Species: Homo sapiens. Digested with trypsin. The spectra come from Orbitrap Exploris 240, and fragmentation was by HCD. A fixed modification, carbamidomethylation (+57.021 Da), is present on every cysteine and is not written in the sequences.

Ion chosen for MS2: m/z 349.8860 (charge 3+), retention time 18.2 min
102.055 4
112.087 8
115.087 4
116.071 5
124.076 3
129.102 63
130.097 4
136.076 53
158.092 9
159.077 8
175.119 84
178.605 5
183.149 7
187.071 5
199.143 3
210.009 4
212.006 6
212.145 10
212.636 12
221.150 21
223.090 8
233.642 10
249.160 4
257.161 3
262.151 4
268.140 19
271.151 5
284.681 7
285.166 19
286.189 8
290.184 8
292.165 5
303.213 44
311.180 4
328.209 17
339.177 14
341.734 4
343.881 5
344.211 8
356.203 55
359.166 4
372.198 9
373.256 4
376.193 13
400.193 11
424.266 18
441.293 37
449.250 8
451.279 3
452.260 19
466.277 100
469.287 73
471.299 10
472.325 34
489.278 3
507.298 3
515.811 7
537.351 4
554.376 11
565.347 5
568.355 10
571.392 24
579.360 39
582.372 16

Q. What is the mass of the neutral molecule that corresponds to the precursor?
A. 1046.636 Da [(m/z − 1.00728) × 3].

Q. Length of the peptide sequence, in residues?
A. It contains 8 residues.

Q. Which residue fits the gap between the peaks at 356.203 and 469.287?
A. The gap is 113.084, which matches leucine or isoleucine (L/I), residue mass 113.084.

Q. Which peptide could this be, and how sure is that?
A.
1. QRAILYKR (0.99)

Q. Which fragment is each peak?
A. Imm-R-NH3 112.087, Imm-Y 136.076, y1-NH3 158.092, y1 175.119, b3++ 178.605, y3++ 233.642, b2-NH3 268.140, b2 285.166, y2-NH3 286.189, y4++ 290.184, int. YK 292.165, y2 303.213, a3 328.209, b3-NH3 339.177, precursor-H2O+++ 343.881, precursor-NH3+++ 344.211, b3 356.203, a4 441.293, y3-NH3 449.250, b4-H2O 451.279, b4-NH3 452.260, y3 466.277, b4 469.287, a5 554.376, b5-NH3 565.347, y4 579.360, b5 582.372

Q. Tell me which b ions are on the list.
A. b2, b3, b4 and b5.